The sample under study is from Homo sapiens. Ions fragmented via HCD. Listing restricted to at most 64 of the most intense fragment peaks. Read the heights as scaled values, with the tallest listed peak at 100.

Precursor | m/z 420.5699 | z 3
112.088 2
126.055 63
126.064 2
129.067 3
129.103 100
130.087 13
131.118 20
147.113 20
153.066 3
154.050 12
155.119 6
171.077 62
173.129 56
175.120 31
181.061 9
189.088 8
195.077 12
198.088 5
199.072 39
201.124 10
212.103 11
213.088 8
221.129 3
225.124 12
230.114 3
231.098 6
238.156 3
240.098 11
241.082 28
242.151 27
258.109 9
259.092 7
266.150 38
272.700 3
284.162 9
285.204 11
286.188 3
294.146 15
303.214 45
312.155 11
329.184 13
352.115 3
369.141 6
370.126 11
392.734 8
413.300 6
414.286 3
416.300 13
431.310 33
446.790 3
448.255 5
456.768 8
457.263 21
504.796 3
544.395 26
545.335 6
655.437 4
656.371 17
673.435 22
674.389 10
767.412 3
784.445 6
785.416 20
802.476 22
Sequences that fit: {"ESLQEELKRK": 0.45, "QSIEEQ(deam)IKRK": 0.40}
Fragment assignments for the first candidate: 112.088 (imm. R-NH3), 129.103 (y1-H2O), 130.087 (y1-NH3), 147.113 (y1), 189.088 (a2), 199.072 (b2-H2O), 272.700 (y4++), 285.204 (y2-H2O), 286.188 (y2-NH3), 303.214 (y2), 312.155 (b3-H2O), 329.184 (internal SLQ), 392.734 (y6-H2O++), 413.300 (y3-H2O), 414.286 (y3-NH3), 431.310 (y3), 456.768 (y7-H2O++), 457.263 (y7-NH3++), 544.395 (y4), 673.435 (y5), 802.476 (y6)